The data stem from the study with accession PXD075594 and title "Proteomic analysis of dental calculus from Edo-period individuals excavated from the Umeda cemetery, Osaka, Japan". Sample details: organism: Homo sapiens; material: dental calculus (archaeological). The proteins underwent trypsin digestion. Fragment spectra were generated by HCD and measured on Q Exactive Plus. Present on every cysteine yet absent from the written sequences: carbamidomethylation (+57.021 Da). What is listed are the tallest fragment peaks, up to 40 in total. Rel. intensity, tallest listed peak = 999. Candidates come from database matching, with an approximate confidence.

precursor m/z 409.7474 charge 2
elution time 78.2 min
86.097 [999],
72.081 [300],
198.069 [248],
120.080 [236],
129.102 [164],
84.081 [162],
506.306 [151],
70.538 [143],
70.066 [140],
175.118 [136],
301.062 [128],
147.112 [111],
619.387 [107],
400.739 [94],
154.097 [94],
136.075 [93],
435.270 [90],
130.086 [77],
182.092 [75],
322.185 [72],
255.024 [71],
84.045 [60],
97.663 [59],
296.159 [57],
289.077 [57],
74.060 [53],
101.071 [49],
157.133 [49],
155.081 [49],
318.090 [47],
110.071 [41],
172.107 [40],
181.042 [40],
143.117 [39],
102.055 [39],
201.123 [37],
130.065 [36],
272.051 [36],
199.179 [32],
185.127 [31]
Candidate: QALALFR
Match confidence: 0.99
Elemental formula: C38H63N11O9
Theoretical neutral mass: 817.4810 Da
Mass error: -0.9 ppm
Matched intensity: 49%
Cleavages seen: 5 of 6
Cleavage: one end was not made by the enzyme
Stretches of unproven order: Q1-A2
Peak labels:
86.097 [999] <Imm-L/I>,
72.081 [300] <?>,
198.069 [248] <?>,
120.080 [236] <Imm-F>,
129.102 [164] <?>,
84.081 [162] <?>,
506.306 [151] <y(4)>,
70.538 [143] <?>,
70.066 [140] <?>,
175.118 [136] <y(1)>,
301.062 [128] <?>,
147.112 [111] <?>,
619.387 [107] <y(5)>,
400.739 [94] <parent-18^2>,
154.097 [94] <?>,
136.075 [93] <?>,
435.270 [90] <y(3)>,
130.086 [77] <?>,
182.092 [75] <b(2)-18>,
322.185 [72] <y(2)>,
255.024 [71] <?>,
84.045 [60] <Imm-Q-17>,
97.663 [59] <?>,
296.159 [57] <b(3)-17>,
289.077 [57] <?>,
74.060 [53] <?>,
101.071 [49] <a(1)>,
157.133 [49] <internal AL-28>,
155.081 [49] <?>,
318.090 [47] <?>,
110.071 [41] <?>,
172.107 [40] <a(2)>,
181.042 [40] <?>,
143.117 [39] <?>,
102.055 [39] <?>,
201.123 [37] <?>,
130.065 [36] <?>,
272.051 [36] <?>,
199.179 [32] <?>,
185.127 [31] <internal AL>